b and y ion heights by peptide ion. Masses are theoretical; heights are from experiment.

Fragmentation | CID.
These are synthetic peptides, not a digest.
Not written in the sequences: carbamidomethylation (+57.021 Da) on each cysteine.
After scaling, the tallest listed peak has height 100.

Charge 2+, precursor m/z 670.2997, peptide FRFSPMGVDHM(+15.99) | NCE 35
303.112|24.1 y2
304.177|8.5 b2
318.169|0.5 b5(2+)
353.138|0.3 y6(2+)
412.200|0.5 b7(2+)
418.139|17.2 y3
451.245|3.7 b3
461.734|1.7 b8(2+)
517.208|4.5 y4
519.247|3.6 b9(2+)
538.277|26.1 b4
574.229|63.7 y5
587.777|100.0 b10(2+)
596.766|26.6 y10(2+)
635.330|2.2 b5
705.269|2.2 y6
766.370|21.8 b6
802.322|18.1 y7
823.392|8.6 b7
889.354|4.4 y8
922.460|46.1 b8
1036.423|9.0 y9
1037.487|82.6 b9
1174.546|15.6 b10
1192.524|2.9 y10

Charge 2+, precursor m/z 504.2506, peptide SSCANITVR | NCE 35
175.071|8.0 b2
175.119|8.0 y1
274.187|8.0 y2
335.102|5.3 b3
337.203|0.1 y6(2+)
375.235|46.2 y3
406.139|6.8 b4
417.219|100.0 y7(2+)
460.735|8.1 y8(2+)
488.319|14.6 y4
520.182|3.1 b5
602.362|28.3 y5
633.266|16.6 b6
673.399|37.7 y6
734.314|3.7 b7
833.382|24.0 b8
833.430|24.0 y7
920.462|0.2 y8

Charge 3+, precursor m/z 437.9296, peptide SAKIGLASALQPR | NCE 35
136.589|0.3 y2(2+)
144.089|0.1 b3(2+)
159.076|4.5 b2
175.119|1.4 y1
200.619|2.0 y3(2+)
200.631|2.0 b4(2+)
229.142|0.1 b5(2+)
257.161|9.3 y4(2+)
272.172|61.6 y2
285.684|1.2 b6(2+)
287.171|5.3 b3
292.679|8.2 y5(2+)
321.203|10.3 b7(2+)
336.195|23.1 y6(2+)
364.719|11.1 b8(2+)
371.714|7.3 y7(2+)
400.230|100.0 y3
400.237|100.0 b9(2+)
400.255|100.0 b4
428.256|0.9 y8(2+)
456.767|25.9 y9(2+)
456.779|25.9 b10(2+)
457.277|19.0 b5
513.309|82.7 y10(2+)
513.314|82.7 y4
520.809|36.0 b11(2+)
569.335|3.6 b12(2+)
570.361|10.3 b6
577.356|8.9 y11(2+)
584.352|13.2 y5
641.398|20.0 b7
671.383|11.1 y6
728.430|6.7 b8
742.421|0.8 y7
799.467|13.4 b9
912.526|4.1 y9
912.551|4.1 b10
1040.610|0.1 b11

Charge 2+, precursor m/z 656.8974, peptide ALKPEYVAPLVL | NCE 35
185.128|0.1 b2
231.170|3.7 y2
313.223|2.7 b3
344.254|0.2 y3
401.229|0.6 b7(2+)
410.276|0.2 b4
436.747|0.4 b8(2+)
441.307|28.2 y4
485.274|2.3 b9(2+)
512.344|24.7 y5
539.319|2.3 b5
541.816|13.0 b10(2+)
591.350|100.0 b11(2+)
611.413|2.1 y6
621.379|0.3 y11(2+)
702.382|3.4 b6
774.476|1.5 y7
801.451|32.4 b7
872.488|43.0 b8
903.519|0.2 y8
969.540|1.1 b9
1000.571|19.0 y9
1082.625|18.0 b10
1128.666|2.2 y10
1181.693|2.4 b11

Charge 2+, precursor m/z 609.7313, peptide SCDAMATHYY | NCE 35
182.081|7.2 y1
248.070|12.0 b2
327.648|0.5 y5(2+)
345.145|7.6 y2
363.097|10.3 b3
393.168|3.5 y6(2+)
434.134|8.9 b4
437.663|2.8 b8(2+)
482.203|16.9 y3
519.194|100.0 b9(2+)
565.174|16.6 b5
566.215|6.0 y9(2+)
583.251|20.6 y4
636.212|9.4 b6
654.288|32.4 y5
737.259|4.6 b7
785.329|18.9 y6
856.366|12.0 y7
874.318|11.3 b8
971.393|33.6 y8
1037.381|25.0 b9
1131.423|0.1 y9

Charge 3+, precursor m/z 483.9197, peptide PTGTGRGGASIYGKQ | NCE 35
147.076|7.7 y1
199.108|9.5 b2
248.132|0.6 y4(2+)
256.129|0.6 b3
275.171|1.8 y2
285.653|1.2 b6(2+)
304.674|0.9 y5(2+)
314.164|0.4 b7(2+)
332.193|4.9 y3
342.675|0.2 b8(2+)
348.190|0.4 y6(2+)
357.177|1.0 b4
378.193|2.0 b9(2+)
383.708|0.1 y7(2+)
414.198|0.3 b5
421.709|5.2 b10(2+)
478.251|14.7 b11(2+)
495.256|10.4 y4
518.780|0.2 y10(2+)
547.291|7.4 y11(2+)
559.783|6.3 b12(2+)
570.299|2.8 b6
588.294|3.7 b13(2+)
597.815|6.6 y12(2+)
608.340|4.7 y5
626.326|100.0 y13(2+)
627.321|61.2 b7
652.341|29.5 b14(2+)
676.849|98.4 y14(2+)
684.342|1.1 b8
695.372|1.4 y6
755.379|3.0 b9
766.409|0.3 y7
823.431|0.3 y8
842.411|3.3 b10
880.452|0.7 y9
955.496|8.8 b11
1118.559|4.6 b12
1175.580|4.7 b13